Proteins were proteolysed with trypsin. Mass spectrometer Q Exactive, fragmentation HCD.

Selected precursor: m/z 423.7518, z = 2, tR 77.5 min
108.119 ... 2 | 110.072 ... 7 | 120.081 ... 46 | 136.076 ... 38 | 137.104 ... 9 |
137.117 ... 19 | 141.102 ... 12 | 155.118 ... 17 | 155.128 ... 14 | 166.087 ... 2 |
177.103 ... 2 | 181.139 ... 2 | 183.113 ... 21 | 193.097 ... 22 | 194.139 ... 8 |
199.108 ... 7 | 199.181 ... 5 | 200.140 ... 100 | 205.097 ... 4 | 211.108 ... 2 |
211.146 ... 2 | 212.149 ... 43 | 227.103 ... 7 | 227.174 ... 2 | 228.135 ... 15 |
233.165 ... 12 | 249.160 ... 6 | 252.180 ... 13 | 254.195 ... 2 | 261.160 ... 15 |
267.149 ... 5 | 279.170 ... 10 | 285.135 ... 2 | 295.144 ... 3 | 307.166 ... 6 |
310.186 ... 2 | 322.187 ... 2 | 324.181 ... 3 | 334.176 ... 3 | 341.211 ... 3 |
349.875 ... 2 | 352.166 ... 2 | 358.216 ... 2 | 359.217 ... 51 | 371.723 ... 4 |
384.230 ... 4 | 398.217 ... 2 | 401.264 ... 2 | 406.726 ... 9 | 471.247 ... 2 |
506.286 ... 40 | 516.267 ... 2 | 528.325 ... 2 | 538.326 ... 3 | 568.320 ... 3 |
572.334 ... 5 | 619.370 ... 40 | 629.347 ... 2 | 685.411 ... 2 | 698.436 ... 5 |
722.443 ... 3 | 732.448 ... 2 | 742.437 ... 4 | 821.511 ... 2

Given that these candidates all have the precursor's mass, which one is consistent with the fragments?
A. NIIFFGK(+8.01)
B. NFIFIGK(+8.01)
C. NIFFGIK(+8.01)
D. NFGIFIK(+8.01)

(A)
b and y ions with a match: 8 for A, 3 for B, 5 for C and 2 for D.

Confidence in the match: near certain
Peaks accounted for:
mz,ion
155.128,y1 +K(+8.01)
212.149,y2 +G
359.217,y3 +F
506.286,y4 +F
619.370,y5 +I
310.186,y5++
732.448,y6 +I
228.135,b2 +NI
137.117,y1-H2O
194.139,y2-H2O
358.216,y6-NH3++
211.108,b2-NH3
200.140,a2
177.103,internal FG-CO
199.181,internal II-CO
205.097,internal FG
227.174,internal II
233.165,internal IF-CO
261.160,internal IF
267.149,internal FF-CO
295.144,internal FF
352.166,internal FFG
120.081,imm(F)